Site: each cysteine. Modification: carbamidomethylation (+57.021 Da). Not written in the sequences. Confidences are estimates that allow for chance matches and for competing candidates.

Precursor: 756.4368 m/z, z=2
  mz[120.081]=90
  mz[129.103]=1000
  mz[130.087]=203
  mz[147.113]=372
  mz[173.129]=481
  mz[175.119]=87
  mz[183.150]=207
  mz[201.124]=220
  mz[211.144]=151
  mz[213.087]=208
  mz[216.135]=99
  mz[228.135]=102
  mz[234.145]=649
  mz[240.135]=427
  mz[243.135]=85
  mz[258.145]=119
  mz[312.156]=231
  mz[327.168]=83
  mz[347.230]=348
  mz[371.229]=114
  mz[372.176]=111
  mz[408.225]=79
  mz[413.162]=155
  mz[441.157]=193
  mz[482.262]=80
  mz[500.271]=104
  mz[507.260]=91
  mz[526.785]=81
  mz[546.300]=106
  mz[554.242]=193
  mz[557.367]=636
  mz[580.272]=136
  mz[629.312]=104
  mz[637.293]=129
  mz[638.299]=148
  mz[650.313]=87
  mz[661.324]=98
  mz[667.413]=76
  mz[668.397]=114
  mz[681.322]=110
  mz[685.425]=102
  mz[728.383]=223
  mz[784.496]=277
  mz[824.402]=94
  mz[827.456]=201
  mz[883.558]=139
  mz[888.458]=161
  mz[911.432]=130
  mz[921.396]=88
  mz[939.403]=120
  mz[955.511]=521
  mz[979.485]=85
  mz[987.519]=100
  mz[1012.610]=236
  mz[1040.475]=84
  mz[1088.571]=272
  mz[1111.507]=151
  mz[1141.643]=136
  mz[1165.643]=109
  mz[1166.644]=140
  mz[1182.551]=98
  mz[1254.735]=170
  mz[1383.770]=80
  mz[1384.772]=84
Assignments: 129.103: y1-H2O; 130.087: y1-NH3; 147.113: y1; 173.129: internal IS-CO; 183.150: internal PI-CO; 201.124: internal IS; 211.144: internal PI; 216.135: y2-H2O; 228.135: internal VQ; 234.145: y2; 240.135: b2-H2O; 243.135: internal EL; 258.145: b2; 347.230: y3; 371.229: b3; 372.176: internal ELE; 482.262: b4-H2O; 500.271: b4; 526.785: b9 2+; 557.367: y5; 629.312: b5; 667.413: y6-H2O; 668.397: y6-NH3; 685.425: y6; 728.383: b6; 784.496: y7; 827.456: b7; 883.558: y8; 955.511: b8; 1012.610: y9; 1141.643: y10; 1165.643: b10; 1166.644: b10 isotope; 1254.735: y11; 1383.770: y12; 1384.772: y12 isotope
Candidate: KELEEVVQPIISK (confidence 99%)
Mods: none | Precursor error: -1.1 ppm | Intensity explained: 70% | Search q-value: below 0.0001 | Organism: Dicentrarchus labrax

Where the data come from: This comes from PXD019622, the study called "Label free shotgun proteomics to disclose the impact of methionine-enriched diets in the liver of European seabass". The sample was taken from Dicentrarchus labrax. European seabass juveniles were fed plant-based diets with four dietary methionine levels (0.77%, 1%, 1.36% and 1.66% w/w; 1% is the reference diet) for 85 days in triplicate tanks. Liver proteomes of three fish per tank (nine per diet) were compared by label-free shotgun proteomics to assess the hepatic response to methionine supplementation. Conditions of this sample: material: liver; time: 85 days of feeding. Enzyme: trypsin. Spectra were acquired on Q Exactive.